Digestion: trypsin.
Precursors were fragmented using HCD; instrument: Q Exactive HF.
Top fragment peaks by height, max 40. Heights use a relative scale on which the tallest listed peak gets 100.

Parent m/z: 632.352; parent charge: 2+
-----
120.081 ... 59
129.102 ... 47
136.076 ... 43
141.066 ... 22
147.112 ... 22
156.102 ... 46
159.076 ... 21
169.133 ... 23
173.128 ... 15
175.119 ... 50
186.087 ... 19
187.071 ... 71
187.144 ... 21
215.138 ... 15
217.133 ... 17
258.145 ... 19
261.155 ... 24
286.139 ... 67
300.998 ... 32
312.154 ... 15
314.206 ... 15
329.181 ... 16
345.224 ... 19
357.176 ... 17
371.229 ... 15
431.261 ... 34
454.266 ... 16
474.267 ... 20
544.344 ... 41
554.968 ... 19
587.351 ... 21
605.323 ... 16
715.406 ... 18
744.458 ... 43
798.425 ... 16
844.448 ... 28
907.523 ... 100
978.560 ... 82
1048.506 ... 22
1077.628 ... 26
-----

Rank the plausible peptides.
GEVAYK[+72.0211]LGLNK, probability 90%

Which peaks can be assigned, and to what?
m/z 907.523: y7
m/z 978.560: y8
m/z 187.071: b2
m/z 286.139: b3
m/z 129.102: y1-H2O
m/z 136.076: Imm-Y
m/z 744.458: y6
m/z 544.344: y5
m/z 431.261: y4
m/z 1077.628: y9
m/z 261.155: y2
m/z 147.112: y1
m/z 159.076: a2
m/z 258.145: a3
m/z 357.176: b4
m/z 329.181: a4
m/z 454.266: y7 2+
m/z 371.229: int K[+72.0211]LG
m/z 314.206: int K[+72.0211]L